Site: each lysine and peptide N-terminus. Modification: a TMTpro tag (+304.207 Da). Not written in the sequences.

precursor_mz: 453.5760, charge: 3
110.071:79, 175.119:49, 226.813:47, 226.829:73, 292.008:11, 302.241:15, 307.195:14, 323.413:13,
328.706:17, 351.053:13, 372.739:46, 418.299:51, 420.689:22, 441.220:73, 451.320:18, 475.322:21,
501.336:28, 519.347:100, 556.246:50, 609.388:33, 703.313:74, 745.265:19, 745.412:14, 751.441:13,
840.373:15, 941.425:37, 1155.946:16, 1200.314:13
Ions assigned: 175.119 -> y1 +R | 441.220 -> y3 +HE | 556.246 -> y4 +D | 703.313 -> y5 +F | 840.373 -> y6 +H | 420.689 -> y6++ | 941.425 -> y7 +T | 418.299 -> b1 +I | 519.347 -> b2 +T | 328.706 -> b3++ +H | 501.336 -> b2-H2O | 110.071 -> imm H
Likeliest peptide: ITHFDHER (confident)
PTMs: only the fixed ones
Error: -0.1 ppm
Explained intensity: 61%
Residues the ladder does not order: H6-E7

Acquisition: Protease: trypsin. Tandem mass spectra were obtained on Orbitrap Fusion Lumos.